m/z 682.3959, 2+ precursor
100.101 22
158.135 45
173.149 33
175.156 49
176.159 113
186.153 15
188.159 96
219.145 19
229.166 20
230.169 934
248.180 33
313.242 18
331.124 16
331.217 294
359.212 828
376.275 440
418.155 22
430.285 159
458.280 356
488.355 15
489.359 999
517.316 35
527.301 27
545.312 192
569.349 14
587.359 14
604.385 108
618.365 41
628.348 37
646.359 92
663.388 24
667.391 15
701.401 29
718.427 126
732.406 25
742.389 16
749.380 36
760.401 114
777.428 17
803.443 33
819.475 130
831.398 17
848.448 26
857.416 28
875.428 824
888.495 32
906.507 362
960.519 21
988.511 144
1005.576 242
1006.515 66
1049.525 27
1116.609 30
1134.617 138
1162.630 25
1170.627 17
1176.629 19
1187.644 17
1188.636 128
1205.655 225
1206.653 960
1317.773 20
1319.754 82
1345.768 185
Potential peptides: {"[+229.1629]-EVSTNDLK[+229.1629]": 0.99}
Modified residues: a TMT 6/10/11-plex tag on the N-terminus and a TMT 6/10/11-plex tag on K8 | Chemical formula: C53[13C]8H104N12[15N]2O20 | Error: +0.9 ppm | Explained intensity: 72% | Source protein: Small ribosomal subunit protein eS1 (v1g242621, A7S3J7) | Species: Nematostella vectensis | Order taken from the database: none
Fragment annotation: 230.169 cleaved tag | 331.124 TND internal | 331.217 a1 | 359.212 b1 | 376.275 y1 | 418.155 STND internal | 430.285 a2 | 458.280 b2 | 489.359 y2 | 517.316 a3 | 527.301 b3-H2O | 545.312 b3 | 587.359 y3-NH3 | 604.385 y3 | 618.365 a4 | 628.348 b4-H2O | 646.359 b4 | 701.401 y4-NH3 | 718.427 y4 | 732.406 a5 | 742.389 b5-H2O | 760.401 b5 | 819.475 y5 | 857.416 b6-H2O | 875.428 b6 | 888.495 y6-H2O | 906.507 y6 | 960.519 a7 | 988.511 b7 | 1005.576 y7

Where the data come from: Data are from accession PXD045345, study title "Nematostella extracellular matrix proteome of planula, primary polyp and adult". Source organism: Nematostella vectensis. Experimental condition: material: decellularized mesoglea (extracellular matrix). Proteins were subjected to digestion with trypsin. The measurements were made on Q Exactive.